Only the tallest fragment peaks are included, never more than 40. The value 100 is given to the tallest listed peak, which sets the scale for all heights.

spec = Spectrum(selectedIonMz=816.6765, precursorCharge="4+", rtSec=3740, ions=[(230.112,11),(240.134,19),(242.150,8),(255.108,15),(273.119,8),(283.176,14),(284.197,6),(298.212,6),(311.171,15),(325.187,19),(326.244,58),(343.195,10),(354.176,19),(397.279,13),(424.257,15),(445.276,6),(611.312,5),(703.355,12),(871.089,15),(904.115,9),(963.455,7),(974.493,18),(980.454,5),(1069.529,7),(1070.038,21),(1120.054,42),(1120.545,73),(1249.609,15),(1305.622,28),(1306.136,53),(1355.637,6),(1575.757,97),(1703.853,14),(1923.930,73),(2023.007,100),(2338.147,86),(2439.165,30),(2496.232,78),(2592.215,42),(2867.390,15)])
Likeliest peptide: VILAGTVNGTVTDVGYKPELFDRDEEQAVK (99%)
Chemical formula: C144H231N37O49 | Calculated monoisotopic mass: 3262.6721 Da | Precursor mass error: +1.5 ppm | Source protein: Fatty acid synthase subunit beta (SMACR_00840, A0A8S8ZKQ6) | Location: 539-568 | Order not fixed by the main ion series: V1-L3, G5-V7, G15-Y16, P18-D22, R23-D24, Q27-K30
Labelled peaks:
- 2023.007: y17
- 1575.757: y13
- 2338.147: y20
- 2496.232: y22
- 1923.930: y16
- 326.244: b3
- 1120.054: y19^2
- 2592.215: y23-18
- 2439.165: y21
- 1305.622: y23^2
- 974.493: y8
- 255.108: internal NGT-18
- 2867.390: y26
- 1703.853: y14
- 397.279: b4
- 703.355: y6
- 230.112: internal AGT
- 343.195: internal LAGT
- 242.150: internal LAG
- 273.119: internal NGT
- 1069.529: y18^2
- 298.212: internal ILA
- 445.276: y4

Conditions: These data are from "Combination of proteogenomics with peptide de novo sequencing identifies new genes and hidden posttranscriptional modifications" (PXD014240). The sample was sourced from Sordaria macrospora. The sample: strain: R19027 (wild type); genotype: wild type; genome: PRJNA391581; material: mycelium; time: 7 days; medium: BMM liquid medium; method: trypsin digestion, pH 8. Proteolytic enzyme: trypsin.